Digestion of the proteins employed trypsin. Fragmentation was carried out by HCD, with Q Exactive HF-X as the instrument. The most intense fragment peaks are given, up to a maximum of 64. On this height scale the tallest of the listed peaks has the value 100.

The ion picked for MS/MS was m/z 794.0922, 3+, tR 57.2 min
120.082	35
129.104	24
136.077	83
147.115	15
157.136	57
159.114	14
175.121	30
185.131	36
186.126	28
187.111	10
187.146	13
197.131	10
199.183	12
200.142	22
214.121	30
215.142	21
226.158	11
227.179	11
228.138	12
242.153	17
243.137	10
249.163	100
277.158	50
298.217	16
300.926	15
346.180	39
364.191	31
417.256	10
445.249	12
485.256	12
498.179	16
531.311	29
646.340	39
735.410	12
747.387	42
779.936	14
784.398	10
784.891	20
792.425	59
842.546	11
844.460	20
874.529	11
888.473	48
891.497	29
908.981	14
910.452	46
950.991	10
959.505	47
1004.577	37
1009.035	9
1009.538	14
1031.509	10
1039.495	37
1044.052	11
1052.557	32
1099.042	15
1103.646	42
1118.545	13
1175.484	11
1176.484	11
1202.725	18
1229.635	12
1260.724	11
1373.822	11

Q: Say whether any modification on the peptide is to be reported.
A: None to report.

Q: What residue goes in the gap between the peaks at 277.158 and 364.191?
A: A residue mass of 87.032, that of serine (S), matches the observed gap of 87.033.

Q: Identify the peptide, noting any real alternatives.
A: LYSVTEENNQVVLVGHLFYR
Estimated confidence: 0.99

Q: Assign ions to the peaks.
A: 249.163 a2, 136.077 immonium Y, 792.425 y6, 277.158 b2, 959.505 y16 2+, 1103.646 y9, 346.180 b3-H2O, 1004.577 y8, 120.082 immonium F, 1052.557 y18 2+, 364.191 b3, 175.121 y1, 891.497 y7, 200.142 internal QV-CO, 844.460 y14 2+, 1202.725 y10, 908.981 y15 2+, 159.114 internal SV-CO, 779.936 y13 2+, 1009.538 y17 2+ isotope, 228.138 internal QV, 735.410 y5, 445.249 b4-H2O, 485.256 y3, 1044.052 y18-NH3 2+, 950.991 y16-NH3 2+, 187.111 internal SV, 1009.035 y17 2+

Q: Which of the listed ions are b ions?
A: b2 and b3.

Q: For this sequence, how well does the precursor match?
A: With a calculated m/z of 794.0814, the error comes to +13.6 ppm.

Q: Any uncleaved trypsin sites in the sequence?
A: It has none.